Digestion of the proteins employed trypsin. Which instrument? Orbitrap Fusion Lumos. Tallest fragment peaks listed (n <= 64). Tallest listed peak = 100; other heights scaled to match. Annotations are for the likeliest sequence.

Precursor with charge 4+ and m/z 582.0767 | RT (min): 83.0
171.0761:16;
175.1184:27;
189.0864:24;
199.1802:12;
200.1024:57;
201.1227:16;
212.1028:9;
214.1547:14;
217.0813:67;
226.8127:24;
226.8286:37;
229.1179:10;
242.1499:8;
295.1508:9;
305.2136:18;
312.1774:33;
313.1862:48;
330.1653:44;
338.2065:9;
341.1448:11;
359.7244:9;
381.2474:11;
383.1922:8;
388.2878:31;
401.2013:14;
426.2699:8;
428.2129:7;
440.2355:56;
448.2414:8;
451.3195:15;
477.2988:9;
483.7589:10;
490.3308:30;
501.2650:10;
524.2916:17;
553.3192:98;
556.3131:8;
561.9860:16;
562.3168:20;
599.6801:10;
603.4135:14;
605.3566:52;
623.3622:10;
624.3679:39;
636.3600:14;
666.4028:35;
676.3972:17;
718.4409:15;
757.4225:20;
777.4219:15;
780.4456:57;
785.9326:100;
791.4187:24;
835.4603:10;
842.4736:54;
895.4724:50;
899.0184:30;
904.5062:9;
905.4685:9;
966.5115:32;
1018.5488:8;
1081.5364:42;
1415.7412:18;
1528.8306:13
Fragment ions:
175.1184,y1+ +R
312.1774,y2+ +H
440.2355,y3+ +Q
553.3192,y4+ +L
666.4028,y5+ +L
780.4456,y6+ +N
895.4724,y7+ +D
448.2414,y7++
966.5115,y8+ +A
483.7589,y8++
1081.5364,y9+ +D
757.4225,y10++ +K[+304.2071]
785.9326,y11++ +G
524.2916,y11+++
842.4736,y12++ +L
561.9860,y12+++
899.0184,y13++ +L
599.6801,y13+++
217.0813,b2+ +TD
330.1653,b3+ +I
401.2013,b4+ +A
295.1508,y2-NH3+
777.4219,y11-NH3++
383.1922,b4-H2O+
189.0864,a2+
200.1024,int. AQ
201.1227,int. DI-CO
214.1547,int. QL-CO
229.1179,int. DI
242.1499,int. QL
313.1862,int. IAQ
426.2699,int. IAQL
428.2129,int. DIAQ
490.3308,int. GK[+304.2071]
603.4135,int. LGK[+304.2071]
605.3566,int. GK[+304.2071]D
676.3972,int. GK[+304.2071]DA
718.4409,int. LGK[+304.2071]D
305.2136,tag ion
562.3168,y12+++ M+1
Putative peptide: TDIAQLLGK[+304.2071]DADNLLQHR, probability 0.99
Mass error: +0.2 ppm | Share of listed intensity explained: 77% | Bonds covered: 16 of 17 | Measured neutral mass: 2324.278 Da